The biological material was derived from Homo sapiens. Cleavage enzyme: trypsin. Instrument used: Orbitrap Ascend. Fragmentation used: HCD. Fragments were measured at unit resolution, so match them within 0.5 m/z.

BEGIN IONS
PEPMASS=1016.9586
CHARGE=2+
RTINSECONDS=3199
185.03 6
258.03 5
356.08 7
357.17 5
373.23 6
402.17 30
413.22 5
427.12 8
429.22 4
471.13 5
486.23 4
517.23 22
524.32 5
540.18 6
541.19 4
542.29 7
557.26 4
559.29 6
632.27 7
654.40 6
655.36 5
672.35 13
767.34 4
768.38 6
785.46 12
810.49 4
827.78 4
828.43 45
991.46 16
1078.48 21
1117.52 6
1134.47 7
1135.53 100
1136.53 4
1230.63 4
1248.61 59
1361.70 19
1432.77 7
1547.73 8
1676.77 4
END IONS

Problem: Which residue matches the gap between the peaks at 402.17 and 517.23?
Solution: Difference 115.06, in line with aspartate (D) (residue mass 115.03).

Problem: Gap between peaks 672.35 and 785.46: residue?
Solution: Difference 113.11, in line with leucine or isoleucine (L/I) (residue mass 113.08).

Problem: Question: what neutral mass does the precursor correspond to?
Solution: That works out to 2031.903 Da: (m/z − 1.00728) × 2.

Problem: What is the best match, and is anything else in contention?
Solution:
* LDQEDALLGSYPVDDGC(+57.02)R(+10.01)	0.99

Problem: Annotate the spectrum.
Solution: y1 = 185.03; y3 = 402.17; b4 = 486.23; y4 = 517.23; y10-H2O^2+ = 559.29; y5 = 632.27; b6-H2O = 654.40; b6 = 672.35; b7-H2O = 767.34; b7-NH3 = 768.38; b7 = 785.46; y7-H2O = 810.49; y7 = 828.43; y8 = 991.46; y9 = 1078.48; y10-H2O = 1117.52; y10 = 1135.53; y10 iso1 = 1136.53; y11-H2O = 1230.63; y11 = 1248.61; y12 = 1361.70; y13 = 1432.77; y14 = 1547.73; y15 = 1676.77

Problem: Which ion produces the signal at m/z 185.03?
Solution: m/z 185.03, ion y1, the last residue (R), charge 1+.

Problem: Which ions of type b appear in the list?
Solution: b4, b6 and b7.

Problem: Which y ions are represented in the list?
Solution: y1, y3, y4, y5, y7, y8, y9, y10, y11, y12, y13, y14 and y15.